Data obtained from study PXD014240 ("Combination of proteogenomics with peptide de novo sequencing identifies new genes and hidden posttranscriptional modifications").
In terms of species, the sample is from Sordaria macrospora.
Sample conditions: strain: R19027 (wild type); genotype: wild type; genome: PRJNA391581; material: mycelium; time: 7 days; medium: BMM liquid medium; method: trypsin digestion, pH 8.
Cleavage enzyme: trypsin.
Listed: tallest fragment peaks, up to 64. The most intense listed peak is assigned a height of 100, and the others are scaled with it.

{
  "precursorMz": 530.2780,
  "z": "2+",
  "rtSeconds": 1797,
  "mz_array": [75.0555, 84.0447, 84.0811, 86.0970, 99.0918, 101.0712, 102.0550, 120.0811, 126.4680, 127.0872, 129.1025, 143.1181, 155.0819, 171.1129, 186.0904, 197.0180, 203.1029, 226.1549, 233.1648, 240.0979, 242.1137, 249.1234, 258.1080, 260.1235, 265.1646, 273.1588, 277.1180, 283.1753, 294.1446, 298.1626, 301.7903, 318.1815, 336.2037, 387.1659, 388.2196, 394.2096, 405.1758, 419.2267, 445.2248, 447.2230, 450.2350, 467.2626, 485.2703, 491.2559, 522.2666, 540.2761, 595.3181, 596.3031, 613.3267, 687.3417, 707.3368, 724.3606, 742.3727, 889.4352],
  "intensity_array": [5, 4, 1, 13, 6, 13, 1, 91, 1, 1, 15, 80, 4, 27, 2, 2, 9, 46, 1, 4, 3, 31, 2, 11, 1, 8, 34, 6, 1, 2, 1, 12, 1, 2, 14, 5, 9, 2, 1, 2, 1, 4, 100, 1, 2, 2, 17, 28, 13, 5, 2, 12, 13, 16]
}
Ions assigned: 203.1029: y2, 260.1235: y3, 388.2196: y4, 485.2703: y5, 613.3267: y6, 742.3727: y7, 889.4352: y8, 445.2248: y8^2+, 171.1129: b2, 318.1815: b3, 447.2230: b4, 242.1137: y3-H2O, 467.2626: y5-H2O, 595.3181: y6-H2O, 596.3031: y6-NH3, 298.1626: y6-H2O^2+, 724.3606: y7-H2O, 143.1181: a2, 419.2267: a4, 127.0872: internal GP-CO, 155.0819: internal GP, 226.1549: internal PK, 240.0979: internal EQ-H2O, 249.1234: internal FE-CO, 258.1080: internal EQ, 277.1180: internal FE, 283.1753: internal PKG, 387.1659: internal FEQ-H2O, 405.1758: internal FEQ, 84.0447: imm. E-H2O, 84.0811: imm. K-NH3, 86.0970: imm. L/I, 101.0712: imm. Q, 102.0550: imm. E, 120.0811: imm. F
Best match: GIFEQPKGPS
Probability: 99%
Molecular formula: C48H74N12O15 | Calculated monoisotopic mass: 1058.5397 Da | Matched intensity: 91% | Protein match: Histone H1 (SMACR_05926, A0A8S8ZTV5) | Protein positions: 96-105 | Measured neutral mass: 1058.541 Da | Cleavage: one end was not made by the enzyme | Order taken from the database: G1-I2, P9-S10